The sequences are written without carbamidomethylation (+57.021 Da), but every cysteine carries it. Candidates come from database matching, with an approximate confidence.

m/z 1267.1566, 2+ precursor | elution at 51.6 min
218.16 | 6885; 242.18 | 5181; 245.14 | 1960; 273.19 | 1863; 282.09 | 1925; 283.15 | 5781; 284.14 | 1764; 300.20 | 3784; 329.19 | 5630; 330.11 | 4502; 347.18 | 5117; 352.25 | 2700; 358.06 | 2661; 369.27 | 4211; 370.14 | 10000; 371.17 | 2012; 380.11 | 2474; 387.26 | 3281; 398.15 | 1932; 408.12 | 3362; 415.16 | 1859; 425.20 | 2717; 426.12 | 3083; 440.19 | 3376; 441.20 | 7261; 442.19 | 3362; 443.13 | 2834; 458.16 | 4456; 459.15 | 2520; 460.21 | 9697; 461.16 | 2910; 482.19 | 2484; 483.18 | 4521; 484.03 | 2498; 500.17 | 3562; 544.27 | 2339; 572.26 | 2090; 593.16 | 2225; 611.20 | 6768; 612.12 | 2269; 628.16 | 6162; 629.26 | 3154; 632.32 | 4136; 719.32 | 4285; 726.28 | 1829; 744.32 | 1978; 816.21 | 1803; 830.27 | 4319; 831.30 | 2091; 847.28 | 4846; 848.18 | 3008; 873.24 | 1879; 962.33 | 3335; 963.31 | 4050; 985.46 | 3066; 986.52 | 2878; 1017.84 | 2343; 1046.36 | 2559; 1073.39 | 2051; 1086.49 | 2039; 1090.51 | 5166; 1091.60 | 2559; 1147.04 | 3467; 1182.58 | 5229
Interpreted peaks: y2 (218.16); y3 (347.18); y4 (460.21); y6 (632.32); y7 (719.32); y8 (847.28); y9 (962.33); y10 (1090.51); y21(2+) (1147.04); b3 (242.18); b4 (329.19); b6 (500.17); b10 (985.46); b11 (1086.49); y10-NH3 (1073.39); b5-H2O (425.20); b6-H2O (482.19); b6-NH3 (483.18); a5 (415.16); y4 isotope (461.16); y8 isotope (848.18); y10 isotope (1091.60)
Proposed sequence: GIASNGKPFLTLMLQDQSGDIEAK
Confidence: 99%
Close rivals: n/a
Mass error: +3.7 ppm | Matched intensity: 39% | Protein: 3'-5' exoribonuclease YhaM (yhaM, O07521) | Neutral mass: 2532.299 Da | Stretches of unproven order: G1-A3, N5-G6, K7-L10, L12-L14, G19-D20, A23-K24

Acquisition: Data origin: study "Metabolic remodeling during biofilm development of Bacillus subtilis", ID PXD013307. The analysed material came from Bacillus subtilis subsp. subtilis NCIB 3610 = ATCC 6051 = DSM 10. Sample details: strain: NCIB 3610; material: pellicle biofilm cells; time: 32 h. Proteins were digested with trypsin. The spectra were recorded with HCD fragmentation. Fragment m/z values are accurate only to about 0.5.